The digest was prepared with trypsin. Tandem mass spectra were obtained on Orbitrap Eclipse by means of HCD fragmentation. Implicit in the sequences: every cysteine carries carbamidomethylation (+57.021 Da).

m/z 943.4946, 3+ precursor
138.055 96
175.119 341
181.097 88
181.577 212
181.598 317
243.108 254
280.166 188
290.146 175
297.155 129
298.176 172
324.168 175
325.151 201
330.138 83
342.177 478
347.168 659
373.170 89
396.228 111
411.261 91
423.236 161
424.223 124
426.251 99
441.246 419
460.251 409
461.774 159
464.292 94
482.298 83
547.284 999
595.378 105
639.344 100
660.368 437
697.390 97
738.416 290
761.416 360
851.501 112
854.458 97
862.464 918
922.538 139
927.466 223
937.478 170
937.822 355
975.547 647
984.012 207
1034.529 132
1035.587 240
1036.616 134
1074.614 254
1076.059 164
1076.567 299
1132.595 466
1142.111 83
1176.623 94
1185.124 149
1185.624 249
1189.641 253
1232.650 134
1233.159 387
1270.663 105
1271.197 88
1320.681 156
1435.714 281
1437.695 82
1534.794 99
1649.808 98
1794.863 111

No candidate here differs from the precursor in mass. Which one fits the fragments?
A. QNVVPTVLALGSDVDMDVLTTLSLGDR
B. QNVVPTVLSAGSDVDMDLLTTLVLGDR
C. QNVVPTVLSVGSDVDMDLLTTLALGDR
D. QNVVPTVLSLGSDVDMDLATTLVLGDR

Best fit: A

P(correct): 99%
Peaks accounted for: y1 175.119 | b2 243.108 | internal VPT-H2O 280.166 | y2 290.146 | internal VPT 298.176 | b3-H2O 324.168 | b3-NH3 325.151 | y3-NH3 330.138 | b3 342.177 | y3 347.168 | internal LGSD 373.170 | internal PTVL 411.261 | b4-H2O 423.236 | b4-NH3 424.223 | b4 441.246 | y4 460.251 | internal PTVLA 482.298 | y5 547.284 | internal PTVLAL 595.378 | b6 639.344 | y6 660.368 | b7 738.416 | y7 761.416 | b8 851.501 | y8 862.464 | b9 922.538 | parent-NH3^3+ 937.822 | y9 975.547 | y10 1074.614 | y23-H2O^2+ 1185.624 | y11 1189.641 | y12 1320.681 | y13 1435.714 | y14 1534.794 | y15 1649.808